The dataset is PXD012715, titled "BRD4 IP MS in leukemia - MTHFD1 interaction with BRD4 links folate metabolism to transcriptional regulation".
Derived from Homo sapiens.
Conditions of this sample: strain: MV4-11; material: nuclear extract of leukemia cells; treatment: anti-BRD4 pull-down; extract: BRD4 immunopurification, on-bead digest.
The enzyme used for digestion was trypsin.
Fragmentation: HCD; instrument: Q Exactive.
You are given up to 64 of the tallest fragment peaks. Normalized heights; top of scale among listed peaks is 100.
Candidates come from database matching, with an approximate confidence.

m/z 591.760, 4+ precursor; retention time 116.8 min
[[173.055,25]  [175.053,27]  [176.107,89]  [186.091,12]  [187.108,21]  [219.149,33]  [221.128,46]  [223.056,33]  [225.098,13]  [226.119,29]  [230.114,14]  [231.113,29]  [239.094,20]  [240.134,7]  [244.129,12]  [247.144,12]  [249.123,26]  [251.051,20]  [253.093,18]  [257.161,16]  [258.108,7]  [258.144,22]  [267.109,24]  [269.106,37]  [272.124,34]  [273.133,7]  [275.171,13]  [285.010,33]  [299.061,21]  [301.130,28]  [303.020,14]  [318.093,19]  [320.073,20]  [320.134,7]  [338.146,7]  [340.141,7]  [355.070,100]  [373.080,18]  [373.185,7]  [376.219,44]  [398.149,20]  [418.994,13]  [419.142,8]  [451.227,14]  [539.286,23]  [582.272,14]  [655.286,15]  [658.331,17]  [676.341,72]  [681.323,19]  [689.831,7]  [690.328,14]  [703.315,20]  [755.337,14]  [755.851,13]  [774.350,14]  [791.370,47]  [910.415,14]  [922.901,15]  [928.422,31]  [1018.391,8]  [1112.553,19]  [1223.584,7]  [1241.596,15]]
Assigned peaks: y(2) +QK 275.17 | y(3) +T 376.22 | y(4) +Y 539.29 | y(5) +H 676.34 | y(5)³⁺ 226.12 | y(6) +N(deam) 791.37 | y(7) +H 928.42 | y(9) +AL 1112.55 | y(10) +E 1241.60 | y(11)²⁺ +H 689.83 | y(12)²⁺ +M 755.34 | y(15)²⁺ +C(mmts)SV 922.90 | b(2) +GD 173.06 | b(3) +V 272.12 | y(2)-H2O 257.16 | y(2)-NH3 258.14 | y(5)-H2O 658.33 | y(6)-NH3 774.35 | y(7)-H2O 910.42 | y(10)-H2O 1223.58 | y(11)-NH3²⁺ 681.32 | a(3) 244.13 | internal HEA-H2O 320.13 | internal HEA 338.15 | internal MHE 398.15 | internal HEAL 451.23
Best candidate: GDVFTC(mmts)SVMHEALHN(deam)HYTQK
Posterior probability: 99%
Modified residues: methylthio (MMTS) blocking on C6 and deamidation on N15
Formula: C101H150N28O32S3
Calculated mass: 2363.0133 Da
Backbone bonds with an ion: 13 of 19
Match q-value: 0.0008
Precursor neutral mass: 2363.011 Da
Order taken from the database: G1-D2, F4-T5, C6-V8, A12-L13, Q19-K20